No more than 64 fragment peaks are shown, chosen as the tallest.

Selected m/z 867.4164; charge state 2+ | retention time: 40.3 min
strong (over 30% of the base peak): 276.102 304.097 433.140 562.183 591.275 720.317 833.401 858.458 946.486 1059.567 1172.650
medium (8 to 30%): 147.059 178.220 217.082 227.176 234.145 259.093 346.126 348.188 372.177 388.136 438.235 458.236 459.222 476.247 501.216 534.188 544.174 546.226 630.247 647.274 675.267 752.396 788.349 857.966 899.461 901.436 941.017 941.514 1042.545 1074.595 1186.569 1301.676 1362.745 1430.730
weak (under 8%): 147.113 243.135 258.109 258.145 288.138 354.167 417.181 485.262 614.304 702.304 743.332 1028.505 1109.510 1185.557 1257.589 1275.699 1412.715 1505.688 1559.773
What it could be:
* (+43.01)-MEEEILLLEDQNSK | moderate
Observed mass: 1732.818 Da
Fragment annotation: 147.059 a(1) | 147.113 y(1) | 227.176 internal IL | 234.145 y(2) | 243.135 internal EI | 259.093 internal EE | 276.102 a(2) | 304.097 b(2) | 348.188 y(3) | 354.167 internal EEI-18 | 372.177 internal EEI | 388.136 internal EEE | 433.140 b(3) | 458.236 y(4)-18 | 459.222 y(4)-17 | 476.247 y(4) | 485.262 internal EEIL | 501.216 internal EEEI | 534.188 a(4) | 544.174 b(4)-18 | 562.183 b(4) | 591.275 y(5) | 647.274 a(5) | 675.267 b(5) | 702.304 y(6)-18 | 720.317 y(6) | 788.349 b(6) | 833.401 y(7) | 901.436 b(7) | 946.486 y(8) | 1042.545 y(9)-17 | 1059.567 y(9) | 1172.650 y(10) | 1430.730 y(12) | 1559.773 y(13)

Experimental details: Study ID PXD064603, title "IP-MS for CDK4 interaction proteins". The sample is from Homo sapiens. Flag immunoprecipitation-mass spectrometry was used to find proteins that interact with CDK4, seeking deubiquitinases that control CDK4 stability. HEK-293T cells were transfected with Flag-tagged CDK4 or an empty Flag vector and the anti-Flag pull-downs were compared. Recorded for this sample: strain: HEK-293T; material: cells; genotype: Flag empty vector; treatment: anti-Flag immunoprecipitation; time: 48 h after transfection; extract: Flag M2-agarose pull-down, SDS-PAGE. Digestion enzyme: trypsin. The measurements used Orbitrap Fusion Lumos as the mass spectrometer and HCD for fragmentation.